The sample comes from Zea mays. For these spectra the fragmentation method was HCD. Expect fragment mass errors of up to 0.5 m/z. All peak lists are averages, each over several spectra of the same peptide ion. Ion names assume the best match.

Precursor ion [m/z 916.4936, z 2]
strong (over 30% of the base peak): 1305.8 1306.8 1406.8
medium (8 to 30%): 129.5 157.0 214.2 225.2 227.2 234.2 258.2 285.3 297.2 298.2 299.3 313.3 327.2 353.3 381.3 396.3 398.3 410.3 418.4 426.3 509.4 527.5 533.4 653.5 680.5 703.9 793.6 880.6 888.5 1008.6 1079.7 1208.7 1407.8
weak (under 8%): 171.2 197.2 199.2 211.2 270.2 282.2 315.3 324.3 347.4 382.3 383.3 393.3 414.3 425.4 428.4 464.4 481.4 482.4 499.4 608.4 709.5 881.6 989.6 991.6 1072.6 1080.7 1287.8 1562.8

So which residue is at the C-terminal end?
The residue is lysine (K).

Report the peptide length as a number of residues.
Number of residues: 18.

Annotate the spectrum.
234.2	y2
347.4	y3
418.4	y4
533.4	y5
680.5	y6
793.6	y7
880.6	y8
1008.6	y9
1079.7	y10
1208.7	y11
1305.8	y12
653.5	y12 2+
1406.8	y13
703.9	y13 2+
1562.8	y15
171.2	b2
270.2	b3
327.2	b4
426.3	b5
527.5	b6
991.6	y9-NH3
1287.8	y12-H2O
509.4	b6-H2O
398.3	a5
499.4	a6
881.6	y8 13C
1080.7	y10 13C
1306.8	y12 13C
1407.8	y13 13C

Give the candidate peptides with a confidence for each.
IGVGVTPEAQSIFDALSK - 0.99

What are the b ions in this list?
b2, b3, b4, b5 and b6.

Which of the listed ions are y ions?
y2, y3, y4, y5, y6, y7, y8, y9, y10, y11, y12, y13 and y15.

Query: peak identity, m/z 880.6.
The ion observed at m/z 880.6 is y8. It represents the last 8 residues (SIFDALSK), charge 1+.